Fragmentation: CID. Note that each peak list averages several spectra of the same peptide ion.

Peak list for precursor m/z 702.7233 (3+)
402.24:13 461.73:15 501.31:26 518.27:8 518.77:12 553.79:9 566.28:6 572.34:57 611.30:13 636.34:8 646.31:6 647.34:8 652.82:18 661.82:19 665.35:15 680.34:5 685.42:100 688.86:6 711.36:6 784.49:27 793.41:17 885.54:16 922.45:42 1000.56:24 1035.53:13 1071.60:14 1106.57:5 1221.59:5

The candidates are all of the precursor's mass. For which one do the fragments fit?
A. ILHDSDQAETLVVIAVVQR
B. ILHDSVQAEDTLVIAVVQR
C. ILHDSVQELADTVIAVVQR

C, which is ILHDSVQELADTVIAVVQR.

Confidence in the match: 0.99
Fragment ions:
* 402.24 = y3
* 461.73 = b8 2+
* 501.31 = y4
* 518.27 = b9 2+
* 553.79 = b10 2+
* 566.28 = b5
* 572.34 = y5
* 611.30 = b11 2+
* 647.34 = b6-H2O
* 652.82 = b12-H2O 2+
* 661.82 = b12 2+
* 665.35 = b6
* 685.42 = y6
* 711.36 = b13 2+
* 784.49 = y7
* 793.41 = b7
* 885.54 = y8
* 922.45 = b8
* 1000.56 = y9
* 1035.53 = b9
* 1071.60 = y10
* 1106.57 = b10
* 1221.59 = b11